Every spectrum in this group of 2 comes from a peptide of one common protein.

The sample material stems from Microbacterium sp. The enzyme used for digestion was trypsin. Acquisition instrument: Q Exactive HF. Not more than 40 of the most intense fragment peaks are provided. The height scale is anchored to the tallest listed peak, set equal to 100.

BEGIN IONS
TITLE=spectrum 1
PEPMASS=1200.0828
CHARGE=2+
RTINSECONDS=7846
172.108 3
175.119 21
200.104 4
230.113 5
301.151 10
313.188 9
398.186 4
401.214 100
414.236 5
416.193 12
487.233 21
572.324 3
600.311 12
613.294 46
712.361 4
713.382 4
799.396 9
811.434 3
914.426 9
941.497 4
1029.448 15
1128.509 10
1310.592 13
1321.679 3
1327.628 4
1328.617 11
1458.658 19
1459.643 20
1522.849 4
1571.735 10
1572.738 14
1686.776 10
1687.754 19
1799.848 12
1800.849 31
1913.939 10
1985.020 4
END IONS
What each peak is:
mz,ion
172.108,QA-CO internal
175.119,y(1)
200.104,QA internal
230.113,TQ internal
301.151,TQA internal
313.188,QAI internal
398.186,b(3)-H2O
401.214,y(3)
414.236,TQAI internal
416.193,b(3)
487.233,b(4)
600.311,b(5)
613.294,y(5)
712.361,y(6)
799.396,y(7)
914.426,y(8)
941.497,b(8)
1029.448,y(9)
1128.509,y(10)
1310.592,y(12)-NH3
1327.628,y(12)
1458.658,y(13)
1571.735,y(14)
1572.738,y(14) iso1
1686.776,y(15)
1799.848,y(16)
Candidates:
1) WTQAILDLMQAVDDSVPDPER (prob. 99%)

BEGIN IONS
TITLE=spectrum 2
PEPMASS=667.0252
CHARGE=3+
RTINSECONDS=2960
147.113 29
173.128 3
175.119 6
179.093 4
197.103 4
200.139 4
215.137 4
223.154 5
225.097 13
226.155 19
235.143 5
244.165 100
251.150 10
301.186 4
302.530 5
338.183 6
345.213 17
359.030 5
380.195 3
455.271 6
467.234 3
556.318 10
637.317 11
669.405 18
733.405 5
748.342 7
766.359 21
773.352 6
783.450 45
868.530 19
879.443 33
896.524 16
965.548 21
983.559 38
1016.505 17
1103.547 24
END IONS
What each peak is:
mz,ion
147.113,y(1)
197.103,SH-CO internal
215.137,IT internal
223.154,HI-CO internal
225.097,SH internal
226.155,y(2)-H2O
244.165,y(2)
251.150,HI internal
338.183,ISH internal
345.213,y(3)
380.195,HIE internal
455.271,b(4)
556.318,b(5)
637.317,y(5)
669.405,b(6)
748.342,y(6)-H2O
766.359,y(6)
783.450,b(7)
868.530,a(8)
879.443,y(7)
896.524,b(8)
965.548,b(9)-H2O
983.559,b(9)
1016.505,y(8)
Candidates:
1) QRGITINISHIEYETPK (prob. 90%)
2) RQGITINISHIEYETPK (prob. 5%)
Two adjacent residues could be the other way round.

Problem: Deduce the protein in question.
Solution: Elongation factor Tu (tuf, A0ACD4B3X4, Microbacterium maritypicum).

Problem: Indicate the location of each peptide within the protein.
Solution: QRGITINISHIEYETPK (61-77), WTQAILDLMQAVDDSVPDPER (187-207).

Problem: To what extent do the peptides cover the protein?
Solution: Residue count: 38 covered of 396 total (10%).